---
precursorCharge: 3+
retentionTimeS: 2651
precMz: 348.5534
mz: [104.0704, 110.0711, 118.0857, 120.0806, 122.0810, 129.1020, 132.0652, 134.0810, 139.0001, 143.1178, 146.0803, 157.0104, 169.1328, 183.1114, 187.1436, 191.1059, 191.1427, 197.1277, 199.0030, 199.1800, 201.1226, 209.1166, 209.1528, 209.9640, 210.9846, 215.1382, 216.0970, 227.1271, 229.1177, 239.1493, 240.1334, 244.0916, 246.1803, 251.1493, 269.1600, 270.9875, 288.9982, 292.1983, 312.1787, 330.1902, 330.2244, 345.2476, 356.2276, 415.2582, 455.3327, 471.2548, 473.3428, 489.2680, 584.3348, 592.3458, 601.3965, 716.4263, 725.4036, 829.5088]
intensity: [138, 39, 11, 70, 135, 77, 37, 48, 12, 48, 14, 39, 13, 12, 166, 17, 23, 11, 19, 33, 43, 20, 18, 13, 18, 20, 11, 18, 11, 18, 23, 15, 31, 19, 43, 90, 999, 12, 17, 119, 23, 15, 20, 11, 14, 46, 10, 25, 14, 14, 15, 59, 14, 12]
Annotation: 118.0857 = y1, 246.1803 = y2, 345.2476 = y3, 473.3428 = y4, 601.3965 = y5, 716.4263 = y6, 829.5088 = y7, 415.2582 = y7^2+, 215.1382 = b2, 455.3327 = y4-18, 197.1277 = b2-18, 187.1436 = a2
Best hit: TLLDQKVKV (0.90)
PTMs: none; Calculated monoisotopic mass: 1042.6386 Da; Mass error: -0.3 ppm; Bond coverage: 7 of 8; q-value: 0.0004; Observed mass: 1042.638 Da

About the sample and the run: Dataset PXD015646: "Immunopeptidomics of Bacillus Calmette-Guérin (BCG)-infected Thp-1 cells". PMA-differentiated THP-1 cells infected with BCG-GFP; lysis, immunoprecipitation with W6/32 (HLA class I), acid elution, RP-HPLC cleanup into two pooled fractions (odd/even); nanoLC-MS/MS on Orbitrap Fusion Lumos, HCD, searched with no enzyme specificity. Experimental condition: organism: Homo sapiens infected with Mycobacterium bovis BCG; strain: THP-1; material: macrophage-like cells (PMA-differentiated); treatment: infection with BCG-GFP; extract: HLA class I-bound peptides (W6/32 immunoprecipitation); fraction: pooled odd HPLC fractions. No protease digestion was performed before the peptides were measured. Mass spectrometer used: Orbitrap Fusion Lumos.